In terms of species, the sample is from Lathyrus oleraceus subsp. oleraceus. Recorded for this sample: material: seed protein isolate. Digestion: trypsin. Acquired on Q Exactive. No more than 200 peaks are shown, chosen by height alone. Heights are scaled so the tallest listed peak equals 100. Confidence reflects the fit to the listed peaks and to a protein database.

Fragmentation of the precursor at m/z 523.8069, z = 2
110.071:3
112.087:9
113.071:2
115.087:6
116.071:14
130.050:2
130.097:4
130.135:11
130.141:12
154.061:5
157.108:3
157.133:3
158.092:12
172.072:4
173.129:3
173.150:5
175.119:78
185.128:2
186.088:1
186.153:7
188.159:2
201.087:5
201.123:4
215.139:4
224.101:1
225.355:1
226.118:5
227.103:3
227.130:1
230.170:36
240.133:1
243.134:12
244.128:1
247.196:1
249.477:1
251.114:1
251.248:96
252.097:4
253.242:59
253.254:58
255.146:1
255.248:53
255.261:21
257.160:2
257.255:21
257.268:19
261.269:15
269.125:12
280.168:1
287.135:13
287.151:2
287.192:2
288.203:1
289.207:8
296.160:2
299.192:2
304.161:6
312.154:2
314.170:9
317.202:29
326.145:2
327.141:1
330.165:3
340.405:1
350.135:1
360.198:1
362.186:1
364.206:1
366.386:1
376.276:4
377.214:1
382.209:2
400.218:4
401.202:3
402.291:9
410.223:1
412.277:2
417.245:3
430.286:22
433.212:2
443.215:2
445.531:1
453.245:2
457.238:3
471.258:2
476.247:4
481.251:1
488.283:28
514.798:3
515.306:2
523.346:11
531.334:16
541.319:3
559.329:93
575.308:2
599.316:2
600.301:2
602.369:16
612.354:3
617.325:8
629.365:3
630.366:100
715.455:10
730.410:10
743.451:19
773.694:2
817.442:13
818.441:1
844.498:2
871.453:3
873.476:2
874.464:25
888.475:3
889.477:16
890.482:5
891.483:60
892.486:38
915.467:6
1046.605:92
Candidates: {"(tmt)-SLEAIER": "near certain"}
Modifications: a TMT 6/10/11-plex tag on the N-terminus | Calculated mass: 1045.5971 Da | Precursor error: +2.1 ppm | Backbone bonds with an ion: 6 of 6 | Source protein: Major facilitator superfamily (MFS) profile domain-containing protein (KIW84_012097, A0A9D5BGL9)
Assigned peaks: 630.37 (b4); 559.33 (b3); 1046.61 (precursor); 175.12 (y1); 230.17 (whole tag); 317.20 (b1); 488.28 (y4); 430.29 (b2); 743.45 (b5); 531.33 (a3); 602.37 (a4); 287.14 (y2-NH3); 158.09 (y1-NH3); 130.14 (reporter); 130.14 (reporter); 730.41 (y6); 715.46 (a5); 314.17 (internal LEA); 112.09 (Imm-R-NH3); 402.29 (a2); 289.21 (a1); 617.33 (y5); 304.16 (y2); 400.22 (y3-NH3); 157.11 (y1-H2O); 612.35 (b4-H2O); 417.25 (y3); 514.80 (precursor-H2O++); 541.32 (b3-H2O); 599.32 (y5-H2O); 443.22 (internal EAIE); 600.30 (y5-NH3); 471.26 (y4-NH3); 296.16 (internal LEA-H2O); 412.28 (b2-H2O)